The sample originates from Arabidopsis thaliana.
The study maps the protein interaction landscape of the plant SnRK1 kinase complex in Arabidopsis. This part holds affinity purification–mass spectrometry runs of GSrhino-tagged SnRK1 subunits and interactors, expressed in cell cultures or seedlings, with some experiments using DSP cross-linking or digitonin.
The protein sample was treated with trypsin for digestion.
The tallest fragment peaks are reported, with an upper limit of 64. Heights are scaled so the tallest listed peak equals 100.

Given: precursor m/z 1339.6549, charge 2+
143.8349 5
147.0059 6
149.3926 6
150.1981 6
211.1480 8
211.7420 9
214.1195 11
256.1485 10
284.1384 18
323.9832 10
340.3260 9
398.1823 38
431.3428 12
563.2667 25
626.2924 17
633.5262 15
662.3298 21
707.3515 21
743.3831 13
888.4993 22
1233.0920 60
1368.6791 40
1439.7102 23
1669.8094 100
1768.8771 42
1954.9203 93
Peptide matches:
* VNPWNIDAVTEAMDYALIVSEAEK (prob. 0.90)
Modified residues: none
Explained intensity: 83%
Backbone bonds with an ion: 9 of 23
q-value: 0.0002
Observed mass: 2677.295 Da
Residues the ladder does not order: V1-N2, P3-I6, D7-A8, T10-E11, M13-A16, S20-K24
Peak assignments: {"b2": 214.12, "int. PW": 284.14, "int. NPW": 398.18, "y5": 563.27, "int. PWNID": 626.29, "y6": 662.33, "b6-NH3": 707.35, "y8": 888.50, "y22++": 1233.09, "y12": 1368.68, "y13": 1439.71, "y15": 1669.81, "y16": 1768.88, "y18": 1954.92}